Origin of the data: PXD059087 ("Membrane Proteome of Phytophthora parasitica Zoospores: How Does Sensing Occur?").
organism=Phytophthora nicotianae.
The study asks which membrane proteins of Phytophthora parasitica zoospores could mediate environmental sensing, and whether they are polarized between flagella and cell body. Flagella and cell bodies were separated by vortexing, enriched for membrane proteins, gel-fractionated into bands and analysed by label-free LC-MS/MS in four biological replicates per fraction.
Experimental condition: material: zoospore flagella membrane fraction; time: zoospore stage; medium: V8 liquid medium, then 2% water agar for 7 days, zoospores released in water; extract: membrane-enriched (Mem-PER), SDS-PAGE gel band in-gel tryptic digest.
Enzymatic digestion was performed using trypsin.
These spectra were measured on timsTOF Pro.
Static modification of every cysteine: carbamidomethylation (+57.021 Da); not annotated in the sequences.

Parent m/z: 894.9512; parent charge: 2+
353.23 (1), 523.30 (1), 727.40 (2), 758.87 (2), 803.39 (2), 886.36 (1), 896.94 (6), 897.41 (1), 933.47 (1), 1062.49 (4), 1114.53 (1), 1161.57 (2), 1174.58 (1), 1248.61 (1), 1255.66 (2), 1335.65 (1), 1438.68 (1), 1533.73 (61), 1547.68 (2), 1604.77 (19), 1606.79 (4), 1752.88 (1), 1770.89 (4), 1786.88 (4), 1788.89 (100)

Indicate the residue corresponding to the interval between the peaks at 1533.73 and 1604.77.
Taking the difference yields 71.04, in agreement with alanine (A), residue mass 71.04.

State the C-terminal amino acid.
Lysine [K].

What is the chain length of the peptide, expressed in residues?
Length: 17 residues.

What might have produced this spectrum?
ALAPTSSVEEETQAEVK
Match confidence: 99%

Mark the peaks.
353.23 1 ?
523.30 1 ?
727.40 2 b8
758.87 2 ?
803.39 2 ?
886.36 1 ?
896.94 6 ?
897.41 1 ?
933.47 1 y8
1062.49 4 y9
1114.53 1 b11
1161.57 2 y10
1174.58 1 ?
1248.61 1 y11
1255.66 2 ?
1335.65 1 y12
1438.68 1 ?
1533.73 61 y14
1547.68 2 ?
1604.77 19 y15
1606.79 4 ?
1752.88 1 ?
1770.89 4 ?
1786.88 4 ?
1788.89 100 precursor

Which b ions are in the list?
b8 and b11.

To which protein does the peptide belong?
Importin protein (AM587_10015889, W2J7F9), residues 1029 to 1045.

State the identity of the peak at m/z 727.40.
m/z 727.40 = b8; the first 8 residues (ALAPTSSV), charge 1+.